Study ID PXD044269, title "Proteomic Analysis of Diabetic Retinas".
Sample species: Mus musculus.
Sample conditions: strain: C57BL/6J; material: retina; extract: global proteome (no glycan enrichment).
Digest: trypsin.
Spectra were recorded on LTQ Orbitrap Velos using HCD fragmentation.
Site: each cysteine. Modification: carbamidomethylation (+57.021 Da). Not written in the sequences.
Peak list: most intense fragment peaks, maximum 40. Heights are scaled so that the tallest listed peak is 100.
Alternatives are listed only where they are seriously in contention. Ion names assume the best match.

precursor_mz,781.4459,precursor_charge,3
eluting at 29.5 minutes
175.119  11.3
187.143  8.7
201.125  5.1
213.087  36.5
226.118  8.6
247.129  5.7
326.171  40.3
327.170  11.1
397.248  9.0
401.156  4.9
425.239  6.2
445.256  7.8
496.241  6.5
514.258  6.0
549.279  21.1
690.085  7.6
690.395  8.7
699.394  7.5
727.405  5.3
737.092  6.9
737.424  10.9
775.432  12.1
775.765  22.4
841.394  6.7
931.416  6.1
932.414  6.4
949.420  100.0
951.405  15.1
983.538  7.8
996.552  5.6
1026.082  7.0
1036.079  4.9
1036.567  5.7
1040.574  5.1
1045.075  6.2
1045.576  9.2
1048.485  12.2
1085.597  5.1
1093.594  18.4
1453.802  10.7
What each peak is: y2 247.129 | b8++ 445.256 | y13++ 727.405 | precursor-H2O+++ 775.432 | precursor-NH3+++ 775.765 | b18-NH3++ 983.538 | y18++ 996.552 | y19-H2O++ 1036.079 | y19-NH3++ 1036.567 | y19++ 1045.075 | y19++ isotope 1045.576 | y20++ 1093.594 | y13 1453.802
Rank 1: RPPPSPTRPTIIRPLESSLLD (high)
Elemental formula: C104H176N30O31; Monoisotopic mass: 2341.3118 Da; Error: +1.7 ppm; Intensity explained: 24%; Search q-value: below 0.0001; Residues whose order the peaks leave open: P4-R8, P9-L19, L20-D21